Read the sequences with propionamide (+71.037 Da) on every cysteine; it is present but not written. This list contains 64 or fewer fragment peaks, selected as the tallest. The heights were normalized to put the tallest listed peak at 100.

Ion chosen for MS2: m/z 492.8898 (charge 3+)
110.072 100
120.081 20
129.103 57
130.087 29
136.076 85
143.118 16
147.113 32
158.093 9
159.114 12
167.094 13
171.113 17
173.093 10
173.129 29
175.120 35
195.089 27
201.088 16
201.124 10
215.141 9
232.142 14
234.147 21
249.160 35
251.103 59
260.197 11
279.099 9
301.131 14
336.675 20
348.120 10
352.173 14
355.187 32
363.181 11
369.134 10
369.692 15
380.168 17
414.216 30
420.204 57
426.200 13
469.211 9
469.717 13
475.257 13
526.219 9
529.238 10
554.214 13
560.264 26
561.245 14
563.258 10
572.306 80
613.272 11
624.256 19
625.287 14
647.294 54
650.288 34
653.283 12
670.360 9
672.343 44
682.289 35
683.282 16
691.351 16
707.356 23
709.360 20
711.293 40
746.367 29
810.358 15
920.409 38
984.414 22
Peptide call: IGQGHCVSGM[Oxidation]GMGR
Reliability: 99%
Modifications: oxidation on M10 | Formula: C57H97N21O19S3 | Calculated mass: 1475.6432 Da | Precursor mass error: +3.0 ppm | Matched intensity: 40% | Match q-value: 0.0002 | Species: Homo sapiens | Observed mass: 1475.648 Da | Order taken from the database: Q3-G4, G9-M10
Peak labels:
| m/z | ion |
|---|---|
| 175.120 | y1 |
| 232.142 | y2 |
| 363.181 | y3 |
| 420.204 | y4 |
| 624.256 | y6 |
| 711.293 | y7 |
| 810.358 | y8 |
| 984.414 | y9 |
| 561.245 | y10²⁺ |
| 682.289 | y13²⁺ |
| 171.113 | b2 |
| 529.238 | b10²⁺ |
| 158.093 | y1-NH3 |
| 560.264 | y6-CH4SO |
| 647.294 | y7-CH4SO |
| 746.367 | y8-CH4SO |
| 920.409 | y9-CH4SO |
| 650.288 | y13-CH4SO²⁺ |
| 143.118 | a2 |
| 369.134 | internal-GHC |
| 380.168 | internal-GQGH |
| 110.072 | imm(H) |

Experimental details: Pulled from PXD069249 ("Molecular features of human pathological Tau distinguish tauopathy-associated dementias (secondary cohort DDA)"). Sample from Homo sapiens. The sample: material: brain tissue, Brodmann area 39; extract: sarkosyl-insoluble fraction; clinical group: progressive supranuclear palsy. Digest: trypsin. Acquisition: HCD on Q Exactive HF.